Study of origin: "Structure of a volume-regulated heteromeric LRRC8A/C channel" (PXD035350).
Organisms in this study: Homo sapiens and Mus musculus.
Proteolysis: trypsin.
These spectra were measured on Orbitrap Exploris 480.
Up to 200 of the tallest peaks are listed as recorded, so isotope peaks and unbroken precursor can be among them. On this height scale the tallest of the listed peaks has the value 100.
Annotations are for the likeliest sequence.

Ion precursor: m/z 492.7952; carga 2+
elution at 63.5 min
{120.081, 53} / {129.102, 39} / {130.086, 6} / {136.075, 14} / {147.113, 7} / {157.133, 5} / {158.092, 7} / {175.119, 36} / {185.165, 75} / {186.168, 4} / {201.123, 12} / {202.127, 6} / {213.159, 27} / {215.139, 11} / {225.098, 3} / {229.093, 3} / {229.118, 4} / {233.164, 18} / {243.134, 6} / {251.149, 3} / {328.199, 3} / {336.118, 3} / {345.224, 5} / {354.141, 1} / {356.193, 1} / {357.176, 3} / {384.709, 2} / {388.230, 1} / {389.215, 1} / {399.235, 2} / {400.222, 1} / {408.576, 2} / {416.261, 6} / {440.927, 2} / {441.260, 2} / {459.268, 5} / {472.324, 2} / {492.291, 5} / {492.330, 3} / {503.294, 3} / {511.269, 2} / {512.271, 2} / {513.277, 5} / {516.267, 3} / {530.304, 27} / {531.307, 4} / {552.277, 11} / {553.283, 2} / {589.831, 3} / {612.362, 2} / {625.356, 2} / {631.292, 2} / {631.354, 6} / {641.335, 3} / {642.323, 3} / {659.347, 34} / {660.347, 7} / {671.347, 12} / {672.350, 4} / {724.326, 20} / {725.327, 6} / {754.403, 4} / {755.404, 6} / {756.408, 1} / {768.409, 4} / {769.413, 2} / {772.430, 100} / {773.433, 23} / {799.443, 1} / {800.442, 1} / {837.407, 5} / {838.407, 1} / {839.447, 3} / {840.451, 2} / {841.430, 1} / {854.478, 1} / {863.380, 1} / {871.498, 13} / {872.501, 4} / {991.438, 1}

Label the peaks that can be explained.
158.092 = y1-NH3, 175.119 = y1, 185.165 = a2, 186.168 = a2 iso1, 213.159 = b2, 215.139 = internal-LE-CO, 243.134 = internal-LE, 328.199 = y3-NH3, 345.224 = y3, 356.193 = internal-NAGL, 357.176 = internal-LEN, 399.235 = y4-NH3, 416.261 = y4, 513.277 = y5-NH3, 530.304 = y5, 531.307 = y5 iso1, 641.335 = y6-H2O, 642.323 = y6-NH3, 659.347 = y6, 660.347 = y6 iso1, 755.404 = y7-NH3, 756.408 = y7-NH3 iso1, 772.430 = y7, 773.433 = y7 iso1, 854.478 = y8-NH3, 871.498 = y8, 872.501 = y8 iso1

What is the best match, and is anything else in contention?
LVLENAGLR
Probability correct: 99%

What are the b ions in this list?
b2.

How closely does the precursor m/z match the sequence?
theoretical_mz=492.7955; error=-0.5 ppm.